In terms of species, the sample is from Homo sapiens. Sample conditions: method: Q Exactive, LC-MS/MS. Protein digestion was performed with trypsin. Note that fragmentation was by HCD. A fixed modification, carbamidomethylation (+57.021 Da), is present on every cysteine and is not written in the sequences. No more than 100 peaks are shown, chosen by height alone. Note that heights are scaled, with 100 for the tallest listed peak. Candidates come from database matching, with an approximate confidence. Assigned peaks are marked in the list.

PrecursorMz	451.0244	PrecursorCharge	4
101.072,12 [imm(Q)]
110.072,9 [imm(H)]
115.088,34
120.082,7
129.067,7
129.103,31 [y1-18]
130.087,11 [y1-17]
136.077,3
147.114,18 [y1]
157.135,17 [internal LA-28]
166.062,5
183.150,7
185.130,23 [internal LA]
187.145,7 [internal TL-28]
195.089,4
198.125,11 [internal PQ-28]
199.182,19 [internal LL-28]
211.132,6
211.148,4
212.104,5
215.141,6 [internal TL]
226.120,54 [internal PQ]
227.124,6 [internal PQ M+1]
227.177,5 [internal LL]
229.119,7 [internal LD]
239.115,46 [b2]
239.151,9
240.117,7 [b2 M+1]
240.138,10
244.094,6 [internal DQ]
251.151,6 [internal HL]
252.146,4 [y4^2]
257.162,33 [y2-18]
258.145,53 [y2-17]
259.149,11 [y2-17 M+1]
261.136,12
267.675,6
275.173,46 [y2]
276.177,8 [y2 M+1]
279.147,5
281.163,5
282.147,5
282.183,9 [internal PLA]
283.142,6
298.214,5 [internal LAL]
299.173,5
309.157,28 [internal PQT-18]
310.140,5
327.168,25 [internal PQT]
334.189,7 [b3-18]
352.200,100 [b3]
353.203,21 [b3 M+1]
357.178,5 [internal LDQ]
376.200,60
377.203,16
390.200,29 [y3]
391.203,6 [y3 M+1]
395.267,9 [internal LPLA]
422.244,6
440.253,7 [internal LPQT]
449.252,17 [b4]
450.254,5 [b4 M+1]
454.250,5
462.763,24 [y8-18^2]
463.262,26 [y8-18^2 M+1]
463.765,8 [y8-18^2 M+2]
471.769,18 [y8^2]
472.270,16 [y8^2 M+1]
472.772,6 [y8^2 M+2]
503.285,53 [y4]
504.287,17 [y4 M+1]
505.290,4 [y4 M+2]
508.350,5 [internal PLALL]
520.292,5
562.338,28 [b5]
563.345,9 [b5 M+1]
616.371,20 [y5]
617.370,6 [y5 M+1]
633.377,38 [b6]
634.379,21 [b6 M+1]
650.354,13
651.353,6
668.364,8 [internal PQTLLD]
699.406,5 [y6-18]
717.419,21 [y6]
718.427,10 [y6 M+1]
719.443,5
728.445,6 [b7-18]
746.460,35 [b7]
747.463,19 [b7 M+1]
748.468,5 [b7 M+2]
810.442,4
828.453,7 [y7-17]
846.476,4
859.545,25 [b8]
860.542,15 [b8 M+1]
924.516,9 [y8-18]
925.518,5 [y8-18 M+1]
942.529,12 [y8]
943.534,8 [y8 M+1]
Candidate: THLPLALLPQTLLDQK - 0.99
Molecular formula: C83H141N21O23
Explained intensity: 82%
Bonds covered: 13 of 15
Neutral mass: 1800.068 Da